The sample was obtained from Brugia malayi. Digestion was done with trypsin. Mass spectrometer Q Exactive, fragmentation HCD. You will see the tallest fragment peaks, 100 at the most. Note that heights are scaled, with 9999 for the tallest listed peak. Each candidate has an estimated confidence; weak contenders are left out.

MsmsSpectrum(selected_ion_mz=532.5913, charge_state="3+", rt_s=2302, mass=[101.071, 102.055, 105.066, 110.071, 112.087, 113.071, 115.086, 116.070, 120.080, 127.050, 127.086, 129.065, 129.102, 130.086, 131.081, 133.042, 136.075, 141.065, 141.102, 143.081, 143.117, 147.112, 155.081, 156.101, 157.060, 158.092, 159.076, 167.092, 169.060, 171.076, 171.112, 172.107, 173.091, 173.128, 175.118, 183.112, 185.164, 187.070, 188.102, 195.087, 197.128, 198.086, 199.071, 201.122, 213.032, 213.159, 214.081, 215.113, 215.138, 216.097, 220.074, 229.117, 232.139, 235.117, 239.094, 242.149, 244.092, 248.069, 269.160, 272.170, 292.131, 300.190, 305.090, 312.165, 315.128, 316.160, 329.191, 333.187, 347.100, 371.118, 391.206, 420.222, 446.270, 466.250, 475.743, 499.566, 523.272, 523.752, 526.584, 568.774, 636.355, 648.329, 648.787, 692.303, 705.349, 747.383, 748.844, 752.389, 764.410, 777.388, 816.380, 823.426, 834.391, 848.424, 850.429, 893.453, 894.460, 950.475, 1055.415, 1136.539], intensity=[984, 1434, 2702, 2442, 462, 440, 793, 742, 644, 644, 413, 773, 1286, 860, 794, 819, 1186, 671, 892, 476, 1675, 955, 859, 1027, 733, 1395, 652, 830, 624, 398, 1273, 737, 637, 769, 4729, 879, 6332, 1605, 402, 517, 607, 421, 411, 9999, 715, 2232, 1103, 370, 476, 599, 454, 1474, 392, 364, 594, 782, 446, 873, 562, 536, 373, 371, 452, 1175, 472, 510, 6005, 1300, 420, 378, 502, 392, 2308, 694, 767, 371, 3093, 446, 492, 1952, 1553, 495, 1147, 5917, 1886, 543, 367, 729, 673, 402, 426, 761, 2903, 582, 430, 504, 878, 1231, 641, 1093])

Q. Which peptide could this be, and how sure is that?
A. VLSC(+57.02)GEGEQLGHPGR (confidence 99%)

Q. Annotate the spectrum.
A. Q immonium (101.071), E immonium (102.055), H immonium (110.071), R-NH3 immonium (112.087), C(cam) immonium (133.042), y1-NH3 (158.092), y1 (175.118), a2 (185.164), b2 (213.159), y2-NH3 (215.113), y2 (232.139), int(GEG) (244.092), b3 (300.190), int(SC(+57.02)G) (305.090), y3-NH3 (312.165), int(GEQ) (315.128), y3 (329.191), int(C(+57.02)GE) (347.100), y4 (466.250), y9++ (475.743), y14+++ (499.566), y5 (523.272), prec-H2O+++ (526.584), y11++ (568.774), y6 (636.355), y12++ (648.787), y13++ (692.303), y7-NH3 (747.383), y14++ (748.844), y7 (764.410), y8 (893.453), y9 (950.475), y11 (1136.539)
Probable second peptide in the scan: DIEGSDIGTR (2+), giving b2 (229.117), y3 (333.187), y4 (446.270), y6 (648.329), y7 (705.349), y8 (834.391)